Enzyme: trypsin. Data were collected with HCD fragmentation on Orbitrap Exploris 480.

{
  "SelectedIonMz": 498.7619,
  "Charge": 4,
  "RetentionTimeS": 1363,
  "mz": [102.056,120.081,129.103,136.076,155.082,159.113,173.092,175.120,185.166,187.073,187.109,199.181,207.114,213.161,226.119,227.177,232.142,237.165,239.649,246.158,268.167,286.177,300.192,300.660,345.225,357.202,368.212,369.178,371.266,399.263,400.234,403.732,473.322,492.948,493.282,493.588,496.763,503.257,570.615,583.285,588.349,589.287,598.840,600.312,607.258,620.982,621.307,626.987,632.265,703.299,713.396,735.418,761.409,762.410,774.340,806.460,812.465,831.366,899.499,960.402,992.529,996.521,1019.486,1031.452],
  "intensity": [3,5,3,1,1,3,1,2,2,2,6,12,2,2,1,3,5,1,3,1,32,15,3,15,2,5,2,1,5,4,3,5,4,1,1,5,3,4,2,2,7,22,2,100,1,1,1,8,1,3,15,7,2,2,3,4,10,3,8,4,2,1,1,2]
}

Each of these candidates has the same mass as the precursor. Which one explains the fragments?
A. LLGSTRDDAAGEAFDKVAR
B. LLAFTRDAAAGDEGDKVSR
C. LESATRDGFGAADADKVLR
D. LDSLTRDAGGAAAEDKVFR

Select A (LLGSTRDDAAGEAFDKVAR). Matched b and y ions stand at 15 for A, 4 for B, 2 for C and 3 for D.

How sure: high
Labelled peaks: imm. E (102.056), imm. F (120.081), y1 (175.120), a2 (199.181), b2 (227.177), y4^2 (237.165), y2 (246.158), y3 (345.225), y6^2 (368.212), y7^2 (403.732), y4 (473.322), y9^2 (496.763), y5 (588.349), y17^3 (589.287), y18^3 (626.987), y6 (735.418), y7 (806.460), y9 (992.529), prec^2 (996.521)